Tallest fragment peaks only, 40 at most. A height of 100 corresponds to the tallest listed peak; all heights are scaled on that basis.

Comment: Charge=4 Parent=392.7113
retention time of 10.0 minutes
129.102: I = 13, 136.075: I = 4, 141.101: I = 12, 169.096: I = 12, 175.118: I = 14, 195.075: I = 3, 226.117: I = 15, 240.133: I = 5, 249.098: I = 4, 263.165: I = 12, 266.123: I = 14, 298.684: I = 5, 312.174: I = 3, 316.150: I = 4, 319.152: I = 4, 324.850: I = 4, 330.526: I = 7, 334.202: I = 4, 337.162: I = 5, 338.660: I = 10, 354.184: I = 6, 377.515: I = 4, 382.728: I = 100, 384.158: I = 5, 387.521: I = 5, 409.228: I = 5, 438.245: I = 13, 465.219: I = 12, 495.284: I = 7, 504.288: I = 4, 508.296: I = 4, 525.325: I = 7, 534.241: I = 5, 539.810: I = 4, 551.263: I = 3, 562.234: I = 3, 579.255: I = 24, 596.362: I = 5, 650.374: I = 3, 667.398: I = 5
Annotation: 175.118 y1 +R, 525.325 y4 +PPR, 263.165 y4(2+), 596.362 y5 +A, 298.684 y5(2+), 667.398 y6 +A, 334.202 y6(2+), 382.728 y7(2+) +P, 495.284 y9(2+) +PQ, 330.526 y9(3+), 266.123 b2 +HQ, 337.162 b3 +A, 465.219 b4 +Q, 579.255 b5 +N, 338.660 b6(2+) +P, 508.296 y4-17, 650.374 y6-17, 438.245 y8-17(2+), 249.098 b2-17, 319.152 b3-18, 562.234 b5-17, 551.263 a5, 141.101 internal-PA-28, 169.096 internal-PA, 226.117 internal-PQ, 240.133 internal-PAA
Candidates:
1) HQAQNPQPAAPPRR | high, 99%
Modified residues: none
Elemental formula: C66H106N26O19
Calculated mass: 1566.8128 Da
Bond coverage: 10 of 13
Order taken from the database: H1-Q2, P11-R13

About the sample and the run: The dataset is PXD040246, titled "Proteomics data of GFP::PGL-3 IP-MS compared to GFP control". This one is from Caenorhabditis elegans. Experimental condition: material: embryos; treatment: heat stress (26 °C); extract: GFP-Trap immunoprecipitation. The proteins were cleaved with trypsin. MS instrument: Orbitrap Exploris 480 | fragmentation: HCD.